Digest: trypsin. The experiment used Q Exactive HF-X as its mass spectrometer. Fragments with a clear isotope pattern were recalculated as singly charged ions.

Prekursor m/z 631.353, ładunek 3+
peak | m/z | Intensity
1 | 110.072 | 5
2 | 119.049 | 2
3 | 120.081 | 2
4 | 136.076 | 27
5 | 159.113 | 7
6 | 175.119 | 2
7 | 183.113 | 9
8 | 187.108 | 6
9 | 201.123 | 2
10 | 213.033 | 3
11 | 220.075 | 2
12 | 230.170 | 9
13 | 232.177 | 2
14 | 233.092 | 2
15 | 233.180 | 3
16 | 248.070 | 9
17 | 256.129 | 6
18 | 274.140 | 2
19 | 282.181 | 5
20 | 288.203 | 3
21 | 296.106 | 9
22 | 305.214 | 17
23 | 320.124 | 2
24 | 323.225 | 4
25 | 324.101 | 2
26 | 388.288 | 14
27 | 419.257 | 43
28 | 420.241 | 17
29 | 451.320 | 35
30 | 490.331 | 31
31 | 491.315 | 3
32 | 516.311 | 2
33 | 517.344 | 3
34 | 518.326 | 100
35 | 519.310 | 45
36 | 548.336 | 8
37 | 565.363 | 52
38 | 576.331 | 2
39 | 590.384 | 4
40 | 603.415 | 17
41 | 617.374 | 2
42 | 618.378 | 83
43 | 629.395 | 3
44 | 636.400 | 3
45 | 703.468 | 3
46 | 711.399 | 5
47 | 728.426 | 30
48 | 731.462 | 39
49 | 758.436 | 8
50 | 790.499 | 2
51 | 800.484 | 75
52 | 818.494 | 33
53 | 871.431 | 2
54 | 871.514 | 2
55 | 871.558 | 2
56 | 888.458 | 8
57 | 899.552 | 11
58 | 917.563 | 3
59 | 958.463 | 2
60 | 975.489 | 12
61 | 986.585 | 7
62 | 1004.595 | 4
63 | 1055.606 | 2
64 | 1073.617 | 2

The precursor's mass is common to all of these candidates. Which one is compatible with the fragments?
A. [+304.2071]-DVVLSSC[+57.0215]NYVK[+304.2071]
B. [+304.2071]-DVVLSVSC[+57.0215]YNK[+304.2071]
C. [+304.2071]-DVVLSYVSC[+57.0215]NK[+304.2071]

B ([+304.2071]-DVVLSVSC[+57.0215]YNK[+304.2071]).

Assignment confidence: 0.99
Peak identities:
  136.076 imm Y
  159.113 internal SV-CO
  183.113 internal LS-H2O
  187.108 internal SV
  201.123 internal LS
  220.075 internal SC[+57.0215]-CO
  248.070 internal SC[+57.0215]
  256.129 internal SVS-H2O
  274.140 internal SVS
  296.106 internal C[+57.0215]Y-CO
  305.214 intact tag
  324.101 internal C[+57.0215]Y
  420.241 b1
  451.320 y1
  491.315 a2
  519.310 b2
  548.336 y2-NH3
  565.363 y2
  590.384 a3
  618.378 b3
  703.468 a4
  711.399 y3-NH3
  728.426 y3
  731.462 b4
  790.499 a5
  800.484 b5-H2O
  818.494 b5
  871.431 y4-NH3
  888.458 y4
  899.552 b6-H2O
  917.563 b6
  958.463 y5-NH3
  975.489 y5
  986.585 b7-H2O
  1004.595 b7